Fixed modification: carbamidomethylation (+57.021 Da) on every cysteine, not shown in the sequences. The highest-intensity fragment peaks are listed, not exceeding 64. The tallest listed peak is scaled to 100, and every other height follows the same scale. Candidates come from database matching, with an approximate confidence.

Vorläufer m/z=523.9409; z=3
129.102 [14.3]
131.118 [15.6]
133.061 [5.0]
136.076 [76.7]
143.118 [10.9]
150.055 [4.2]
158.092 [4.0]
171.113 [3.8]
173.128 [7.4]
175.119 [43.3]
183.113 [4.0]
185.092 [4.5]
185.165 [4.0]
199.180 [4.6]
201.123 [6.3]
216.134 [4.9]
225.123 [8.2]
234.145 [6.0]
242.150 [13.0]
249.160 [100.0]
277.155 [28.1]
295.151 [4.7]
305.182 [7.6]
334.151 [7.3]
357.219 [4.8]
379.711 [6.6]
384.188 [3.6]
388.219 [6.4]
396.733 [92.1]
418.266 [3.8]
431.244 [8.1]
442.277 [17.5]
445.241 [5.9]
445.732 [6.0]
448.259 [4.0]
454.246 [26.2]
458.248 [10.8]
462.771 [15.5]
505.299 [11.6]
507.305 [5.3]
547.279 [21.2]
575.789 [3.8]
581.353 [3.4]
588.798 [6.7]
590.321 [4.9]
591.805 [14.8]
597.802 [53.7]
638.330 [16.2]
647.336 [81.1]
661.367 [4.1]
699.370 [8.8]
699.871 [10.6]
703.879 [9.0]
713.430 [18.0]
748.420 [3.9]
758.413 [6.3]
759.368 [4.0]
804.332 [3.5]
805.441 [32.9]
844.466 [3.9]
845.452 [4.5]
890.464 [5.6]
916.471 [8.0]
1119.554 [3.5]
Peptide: YIVTGEN(+0.98)GHRPAVR
Confidence: almost certain, 99%
PTMs: deamidation on N7
Monoisotopic mass: 1568.8059 Da
Error: -3.2 ppm
Intensity explained: 66%
Backbone bonds with an ion: 8 of 13
Protein match: WD repeat-containing protein 62 (WDR62, O43379)
Position in protein: 125-138
Neutral mass: 1568.801 Da
Order taken from the database: G5-E6, G8-R10, P11-V13
Marked peaks: 175.119 y_1; 442.277 y_4; 396.733 y_7^2+; 454.246 y_8^2+; 547.279 y_10^2+; 597.802 y_11^2+; 647.336 y_12^2+; 703.879 y_13^2+; 277.155 b_2; 158.092 y_1-NH3; 581.353 y_5-NH3; 388.219 y_7-NH3^2+; 890.464 y_8-NH3; 445.732 y_8-NH3^2+; 588.798 y_11-H2O^2+; 638.330 y_12-H2O^2+; 249.160 a_2; 143.118 internal-AV-CO; 171.113 internal-AV; 173.128 internal-VT-CO; 183.113 internal-VT-H2O; 201.123 internal-VT; 136.076 imm(Y)

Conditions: The sample analysed here came from Homo sapiens. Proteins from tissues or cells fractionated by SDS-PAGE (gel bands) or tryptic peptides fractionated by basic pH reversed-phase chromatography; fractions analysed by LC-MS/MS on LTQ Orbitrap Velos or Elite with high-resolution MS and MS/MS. Conditions of this sample: clinical group: histologically normal; time: adult; material: testis; extract: basic reversed-phase peptide fractionation; method: basic reversed-phase fractionation, LTQ Orbitrap Elite; fraction: 03. Enzymatic digestion was performed using trypsin. Fragmentation: HCD.